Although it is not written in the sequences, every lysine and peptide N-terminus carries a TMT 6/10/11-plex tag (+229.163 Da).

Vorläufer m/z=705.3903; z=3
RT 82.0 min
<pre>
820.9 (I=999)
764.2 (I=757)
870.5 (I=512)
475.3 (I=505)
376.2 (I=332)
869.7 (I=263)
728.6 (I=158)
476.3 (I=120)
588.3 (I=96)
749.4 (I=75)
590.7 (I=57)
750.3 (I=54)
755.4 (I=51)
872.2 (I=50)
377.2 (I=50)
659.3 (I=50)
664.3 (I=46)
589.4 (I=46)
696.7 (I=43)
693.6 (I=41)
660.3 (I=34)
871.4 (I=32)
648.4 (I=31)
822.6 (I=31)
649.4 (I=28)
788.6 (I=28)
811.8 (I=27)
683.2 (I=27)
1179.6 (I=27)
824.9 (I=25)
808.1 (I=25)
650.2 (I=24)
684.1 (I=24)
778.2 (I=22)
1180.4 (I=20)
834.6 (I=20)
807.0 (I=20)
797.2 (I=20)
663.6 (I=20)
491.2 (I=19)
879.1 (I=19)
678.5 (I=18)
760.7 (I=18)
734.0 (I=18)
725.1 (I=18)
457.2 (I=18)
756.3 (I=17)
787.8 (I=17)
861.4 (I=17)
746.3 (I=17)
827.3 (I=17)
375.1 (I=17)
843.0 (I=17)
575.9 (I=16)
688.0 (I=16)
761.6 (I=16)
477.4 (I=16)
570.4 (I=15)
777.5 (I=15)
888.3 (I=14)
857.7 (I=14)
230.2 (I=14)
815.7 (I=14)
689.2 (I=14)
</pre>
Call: TGLFTPDM(ox)AFEAIVK
Conf.: almost certain
Runners-up: n/a
Formula: C92[13C]8H158N18[15N]2O27S; Calculated mass: 2113.1535 Da; Intensity explained: 68%; Bonds covered: 8 of 14; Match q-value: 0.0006
Peak assignments: {"376.2": "y_1", "377.2": "y_1 iso1", "475.3": "y_2", "476.3": "y_2 iso1", "588.3": "y_3", "589.4": "y_3 iso1", "648.4": "b_4", "659.3": "y_4", "728.6": "b_11++", "749.4": "b_5", "764.2": "b_12++", "788.6": "y_5", "820.9": "b_13++", "869.7": "b_14++", "1179.6": "b_9", "1180.4": "b_9 iso1"}

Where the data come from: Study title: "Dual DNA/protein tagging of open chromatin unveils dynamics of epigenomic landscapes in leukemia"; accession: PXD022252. Sample source (organism): Homo sapiens. Biotin-labelled nuclear lysates enriched on streptavidin beads, on-bead LysC/trypsin digestion, TMT labelling, pooling, basic reversed-phase fractionation into 24 fractions; nanoLC on Accucore C18, Orbitrap Fusion with SPS-MS3 TMT quantification. The sample: material: nuclear lysate; extract: streptavidin enrichment of biotin-tagged chromatin proteins. Proteolysis: trypsin. Acquisition: CID on LTQ Orbitrap. Low-resolution MS/MS; allow 0.5 m/z on fragment masses.